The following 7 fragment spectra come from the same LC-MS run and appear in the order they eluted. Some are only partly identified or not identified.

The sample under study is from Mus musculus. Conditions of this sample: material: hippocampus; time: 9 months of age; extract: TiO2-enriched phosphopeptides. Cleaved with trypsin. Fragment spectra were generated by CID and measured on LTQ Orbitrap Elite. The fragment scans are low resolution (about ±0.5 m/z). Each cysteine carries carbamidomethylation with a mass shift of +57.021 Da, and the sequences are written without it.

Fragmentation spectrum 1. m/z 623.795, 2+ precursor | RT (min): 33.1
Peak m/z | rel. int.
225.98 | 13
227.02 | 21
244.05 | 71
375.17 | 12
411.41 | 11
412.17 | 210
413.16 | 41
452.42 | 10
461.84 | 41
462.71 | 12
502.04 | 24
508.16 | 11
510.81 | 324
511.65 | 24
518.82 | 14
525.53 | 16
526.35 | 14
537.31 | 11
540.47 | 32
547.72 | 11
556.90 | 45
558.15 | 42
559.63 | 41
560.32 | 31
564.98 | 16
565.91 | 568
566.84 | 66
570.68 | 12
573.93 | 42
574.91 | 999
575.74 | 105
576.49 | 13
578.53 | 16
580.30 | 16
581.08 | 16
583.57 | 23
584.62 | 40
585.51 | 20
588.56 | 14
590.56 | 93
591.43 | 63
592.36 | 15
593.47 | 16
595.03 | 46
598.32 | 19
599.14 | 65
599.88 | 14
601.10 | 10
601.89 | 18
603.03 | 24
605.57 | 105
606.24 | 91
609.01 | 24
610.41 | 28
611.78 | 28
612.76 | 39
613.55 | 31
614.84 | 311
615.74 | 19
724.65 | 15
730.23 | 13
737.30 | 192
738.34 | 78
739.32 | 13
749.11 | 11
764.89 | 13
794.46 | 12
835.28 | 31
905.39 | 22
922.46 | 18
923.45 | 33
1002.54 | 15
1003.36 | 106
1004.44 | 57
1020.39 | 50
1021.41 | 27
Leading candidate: PEPSRST[Phospho]PAPK (80%); PEPSRS[Phospho]TPAPK (15%); PEPS[Phospho]RSTPAPK (5%)
The site of the modification is ambiguous.
Observed mass: 1245.575 Da
Assignments (best match):
* 244.05 = y2
* 412.17 = y4
* 510.81 = y9^2
* 574.91 = p-98^2
* 614.84 = p-18^2
* 737.30 = b7-98
* 835.28 = b7
* 922.46 = y9-98
* 923.45 = y8
* 1003.36 = b9
* 1004.44 = b9+i
* 1020.39 = y9
* 1021.41 = y9+i

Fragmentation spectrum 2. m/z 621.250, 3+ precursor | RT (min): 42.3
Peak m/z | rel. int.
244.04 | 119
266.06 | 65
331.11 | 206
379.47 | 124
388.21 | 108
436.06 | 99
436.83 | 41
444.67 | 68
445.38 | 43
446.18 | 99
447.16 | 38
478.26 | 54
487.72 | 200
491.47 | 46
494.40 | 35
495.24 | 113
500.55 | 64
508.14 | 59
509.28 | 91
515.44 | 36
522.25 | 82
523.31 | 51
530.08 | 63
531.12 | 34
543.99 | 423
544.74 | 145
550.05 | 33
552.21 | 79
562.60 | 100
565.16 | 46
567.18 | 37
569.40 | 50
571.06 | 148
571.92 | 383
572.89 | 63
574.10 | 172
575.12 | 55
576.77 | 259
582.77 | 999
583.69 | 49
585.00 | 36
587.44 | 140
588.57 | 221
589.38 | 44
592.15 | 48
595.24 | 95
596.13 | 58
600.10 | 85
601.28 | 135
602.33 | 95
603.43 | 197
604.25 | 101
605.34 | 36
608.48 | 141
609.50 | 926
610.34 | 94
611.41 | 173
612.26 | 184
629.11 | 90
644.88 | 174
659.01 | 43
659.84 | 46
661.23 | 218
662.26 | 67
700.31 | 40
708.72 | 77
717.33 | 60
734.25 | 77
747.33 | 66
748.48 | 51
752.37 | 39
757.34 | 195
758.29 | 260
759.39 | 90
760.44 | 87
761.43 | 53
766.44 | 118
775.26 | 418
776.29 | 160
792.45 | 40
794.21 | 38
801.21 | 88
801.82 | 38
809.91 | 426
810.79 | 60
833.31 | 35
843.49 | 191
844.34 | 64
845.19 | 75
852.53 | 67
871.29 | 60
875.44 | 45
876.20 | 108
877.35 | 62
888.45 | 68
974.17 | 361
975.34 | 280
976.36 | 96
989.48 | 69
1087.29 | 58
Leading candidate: S[Phospho]ASSDTSEELNSQDSPK (30%); SASS[Phospho]DTSEELNSQDSPK (30%); SAS[Phospho]SDTSEELNSQDSPK (25%); SASSDT[Phospho]SEELNSQDSPK (10%)
The site of the modification is ambiguous.
Observed mass: 1860.728 Da
Assignments (best match):
* 244.04 = y2
* 331.11 = y3
* 388.21 = y7^2
* 444.67 = y8^2
* 446.18 = y4
* 447.16 = y4+i
* 487.72 = b9^2
* 495.24 = b10-98^2
* 509.28 = y9^2
* 543.99 = b10^2
* 552.21 = b11-98^2
* 574.10 = y5 or y10^2
* 588.57 = p-98^3
* 601.28 = b11^2
* 629.11 = b6
* 644.88 = b12^2
* 661.23 = y6
* 662.26 = y6+i
* 708.72 = b13^2
* 757.34 = b14-18^2 or y7-18
* 758.29 = y7-17
* 759.39 = y7-17+i
* 766.44 = b14^2
* 775.26 = y7
* 776.29 = y7+i
* 809.91 = b15^2
* 845.19 = b8
* 876.20 = b9-98
* 877.35 = b9-98+i
* 888.45 = y8
* 974.17 = b9
* 975.34 = b9+i
* 1087.29 = b10

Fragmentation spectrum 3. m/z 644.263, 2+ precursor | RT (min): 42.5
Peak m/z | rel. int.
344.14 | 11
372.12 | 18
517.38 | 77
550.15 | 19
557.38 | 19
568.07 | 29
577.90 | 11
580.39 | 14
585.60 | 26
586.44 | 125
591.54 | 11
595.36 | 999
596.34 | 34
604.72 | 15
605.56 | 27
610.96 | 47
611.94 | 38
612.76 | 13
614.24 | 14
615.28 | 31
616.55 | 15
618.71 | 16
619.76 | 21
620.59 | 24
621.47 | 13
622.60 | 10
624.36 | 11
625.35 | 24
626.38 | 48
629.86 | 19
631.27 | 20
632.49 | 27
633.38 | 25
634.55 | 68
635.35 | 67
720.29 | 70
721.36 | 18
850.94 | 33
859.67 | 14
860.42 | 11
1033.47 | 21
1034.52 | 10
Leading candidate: SS[Phospho]PSESPLM[Oxidation]EK (65%); S[Phospho]SPSESPLM[Oxidation]EK (25%)
The site of the modification is ambiguous.
Observed mass: 1286.511 Da
Assignments (best match):
* 517.38 = y9^2
* 568.07 = b5
* 595.36 = p-98^2
* 615.28 = y5-18
* 720.29 = y6
* 721.36 = y6+i
* 1033.47 = y9
* 1034.52 = y9+i

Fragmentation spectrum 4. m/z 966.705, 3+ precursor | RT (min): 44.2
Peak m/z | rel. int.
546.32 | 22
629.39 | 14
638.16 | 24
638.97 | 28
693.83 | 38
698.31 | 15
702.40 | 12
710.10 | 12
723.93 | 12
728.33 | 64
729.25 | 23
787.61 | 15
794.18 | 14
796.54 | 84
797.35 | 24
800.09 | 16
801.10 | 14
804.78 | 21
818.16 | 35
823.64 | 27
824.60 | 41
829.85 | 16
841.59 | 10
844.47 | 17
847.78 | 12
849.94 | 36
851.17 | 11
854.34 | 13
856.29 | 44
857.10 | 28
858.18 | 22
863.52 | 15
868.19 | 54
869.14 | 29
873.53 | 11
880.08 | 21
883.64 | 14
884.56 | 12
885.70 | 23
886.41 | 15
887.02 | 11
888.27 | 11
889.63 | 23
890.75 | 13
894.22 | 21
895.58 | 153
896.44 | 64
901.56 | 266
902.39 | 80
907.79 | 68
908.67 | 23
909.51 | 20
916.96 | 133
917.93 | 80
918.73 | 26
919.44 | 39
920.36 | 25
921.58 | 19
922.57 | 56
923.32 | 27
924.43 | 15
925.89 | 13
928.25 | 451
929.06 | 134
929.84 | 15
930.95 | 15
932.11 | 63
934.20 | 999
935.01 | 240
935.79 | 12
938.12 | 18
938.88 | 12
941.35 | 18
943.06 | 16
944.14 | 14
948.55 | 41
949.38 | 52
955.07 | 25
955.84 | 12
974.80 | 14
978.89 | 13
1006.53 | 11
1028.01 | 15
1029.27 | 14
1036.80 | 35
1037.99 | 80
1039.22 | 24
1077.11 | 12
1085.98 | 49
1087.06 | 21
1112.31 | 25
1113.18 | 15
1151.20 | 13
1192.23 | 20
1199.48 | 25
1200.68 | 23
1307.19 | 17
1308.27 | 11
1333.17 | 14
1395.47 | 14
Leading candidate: DTDS[Phospho]TGS[Phospho]PDRDGMQPSPHEPPYHSK (40%); DT[Phospho]DSTGS[Phospho]PDRDGMQPSPHEPPYHSK (30%); DTDST[Phospho]GS[Phospho]PDRDGMQPSPHEPPYHSK (5%); DTDS[Phospho]T[Phospho]GSPDRDGMQPSPHEPPYHSK (5%)
The site of the modification is ambiguous.
Observed mass: 2897.093 Da
Assignments (best match):
* 728.33 = y6
* 729.25 = y6+i
* 796.54 = y14^2
* 895.58 = b16-18^2
* 928.25 = y24^3
* 932.11 = y16^2
* 934.20 = p-98^3
* 1036.80 = b19-98^2
* 1037.99 = y18^2

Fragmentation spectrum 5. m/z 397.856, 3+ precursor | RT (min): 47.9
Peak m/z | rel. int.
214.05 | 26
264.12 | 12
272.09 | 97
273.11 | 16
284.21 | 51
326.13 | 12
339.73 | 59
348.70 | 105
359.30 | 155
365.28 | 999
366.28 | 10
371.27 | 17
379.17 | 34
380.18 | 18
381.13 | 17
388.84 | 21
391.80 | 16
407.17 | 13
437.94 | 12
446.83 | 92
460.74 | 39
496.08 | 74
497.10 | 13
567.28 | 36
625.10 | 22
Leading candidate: [Acetyl]-EY[Phospho]LVGHVPR (70%); anything else (30%)
Observed mass: 1190.546 Da
Assignments:
* 272.09 = y2
* 460.74 = b7^2

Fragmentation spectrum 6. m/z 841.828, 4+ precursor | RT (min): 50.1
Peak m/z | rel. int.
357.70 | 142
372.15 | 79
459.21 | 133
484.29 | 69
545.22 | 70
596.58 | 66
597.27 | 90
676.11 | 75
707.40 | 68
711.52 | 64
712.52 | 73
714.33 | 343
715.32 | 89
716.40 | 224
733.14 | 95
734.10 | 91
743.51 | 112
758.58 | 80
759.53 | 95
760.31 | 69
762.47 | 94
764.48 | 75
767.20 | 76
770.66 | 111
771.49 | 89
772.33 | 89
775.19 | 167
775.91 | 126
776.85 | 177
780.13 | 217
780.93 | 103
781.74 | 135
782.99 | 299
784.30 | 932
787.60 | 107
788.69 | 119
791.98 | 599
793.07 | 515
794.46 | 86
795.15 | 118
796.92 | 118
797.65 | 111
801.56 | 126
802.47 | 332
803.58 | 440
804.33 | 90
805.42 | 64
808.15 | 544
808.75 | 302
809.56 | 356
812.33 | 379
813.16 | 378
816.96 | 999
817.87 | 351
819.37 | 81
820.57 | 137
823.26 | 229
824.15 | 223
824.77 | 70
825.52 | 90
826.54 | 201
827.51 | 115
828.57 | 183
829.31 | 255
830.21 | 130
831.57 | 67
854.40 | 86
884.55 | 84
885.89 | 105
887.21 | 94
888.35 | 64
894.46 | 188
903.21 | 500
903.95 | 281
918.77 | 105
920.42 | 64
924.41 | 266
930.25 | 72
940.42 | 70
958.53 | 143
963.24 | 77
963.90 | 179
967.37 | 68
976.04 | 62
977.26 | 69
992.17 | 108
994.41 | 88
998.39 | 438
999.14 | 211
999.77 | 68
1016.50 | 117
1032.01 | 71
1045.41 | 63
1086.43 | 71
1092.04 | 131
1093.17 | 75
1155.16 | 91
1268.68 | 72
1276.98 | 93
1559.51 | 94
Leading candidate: ELVGDTGSQEGDNEQPSGS[Phospho]ET[Phospho]EEDPSASPQK (75%); ELVGDTGSQEGDNEQPS[Phospho]GS[Phospho]ETEEDPSASPQK (15%); ELVGDTGSQEGDNEQPS[Phospho]GSET[Phospho]EEDPSASPQK (10%)
The site of the modification is ambiguous.
Observed mass: 3363.283 Da
Assignments (best match):
* 372.15 = y3
* 459.21 = y4
* 597.27 = b6-18
* 714.33 = y7
* 715.32 = y7+i
* 759.53 = b8
* 762.47 = y14-98^2
* 782.99 = y13^2
* 816.96 = p-98^4
* 829.31 = y8
* 830.21 = y8+i
* 887.21 = b9
* 888.35 = b9+i
* 903.21 = y16^2
* 940.42 = y9-18
* 958.53 = y9
* 967.37 = y17^2
* 999.77 = b20-98^2
* 1016.50 = b10
* 1032.01 = y18^2
* 1155.16 = b22-98^2
* 1276.98 = b24-98^2
* 1559.51 = b15

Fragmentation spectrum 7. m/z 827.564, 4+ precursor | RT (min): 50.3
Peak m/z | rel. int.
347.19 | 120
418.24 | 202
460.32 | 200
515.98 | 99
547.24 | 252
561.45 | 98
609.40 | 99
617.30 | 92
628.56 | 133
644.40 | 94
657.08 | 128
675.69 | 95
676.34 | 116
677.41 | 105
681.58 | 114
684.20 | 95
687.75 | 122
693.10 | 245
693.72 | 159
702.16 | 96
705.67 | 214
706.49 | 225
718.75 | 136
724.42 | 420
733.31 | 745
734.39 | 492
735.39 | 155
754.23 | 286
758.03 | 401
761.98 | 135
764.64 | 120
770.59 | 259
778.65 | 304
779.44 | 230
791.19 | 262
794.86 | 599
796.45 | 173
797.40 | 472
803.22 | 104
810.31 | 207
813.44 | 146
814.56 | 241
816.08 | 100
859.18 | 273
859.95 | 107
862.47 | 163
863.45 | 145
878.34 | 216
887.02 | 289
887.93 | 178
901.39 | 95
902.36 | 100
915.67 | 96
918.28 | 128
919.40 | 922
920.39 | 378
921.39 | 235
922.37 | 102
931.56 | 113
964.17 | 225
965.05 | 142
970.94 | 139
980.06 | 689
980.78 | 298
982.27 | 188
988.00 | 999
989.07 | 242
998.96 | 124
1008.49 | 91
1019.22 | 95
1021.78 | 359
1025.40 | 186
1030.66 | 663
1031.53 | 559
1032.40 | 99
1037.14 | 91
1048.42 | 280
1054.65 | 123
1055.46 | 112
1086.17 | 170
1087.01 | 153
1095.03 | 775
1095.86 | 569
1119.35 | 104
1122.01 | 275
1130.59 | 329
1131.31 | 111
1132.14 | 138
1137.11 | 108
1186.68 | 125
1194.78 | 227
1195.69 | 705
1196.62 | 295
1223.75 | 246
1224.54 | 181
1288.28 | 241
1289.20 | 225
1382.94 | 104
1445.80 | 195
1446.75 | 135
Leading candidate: EGSS[Phospho]EKDEGEQEEEEGETEAEGEGEEAEAK (50%); EGS[Phospho]SEKDEGEQEEEEGETEAEGEGEEAEAK (45%)
The site of the modification is ambiguous.
Observed mass: 3306.227 Da
Assignments (best match):
* 347.19 = y3
* 418.24 = y4
* 547.24 = y5
* 644.40 = b12-98^2
* 676.34 = y6
* 733.31 = y7
* 758.03 = b13^2
* 803.22 = p-98^4
* 862.47 = y8
* 887.02 = b15^2
* 901.39 = b9-98 or y9-18
* 902.36 = y9-17
* 919.40 = y9
* 920.39 = y9+i
* 980.06 = b17^2
* 982.27 = b9-17
* 1030.66 = b18^2
* 1048.42 = y10
* 1095.03 = b19^2
* 1119.35 = y11
* 1130.59 = b20^2
* 1223.75 = b22^2
* 1288.28 = b23^2
* 1445.80 = b26^2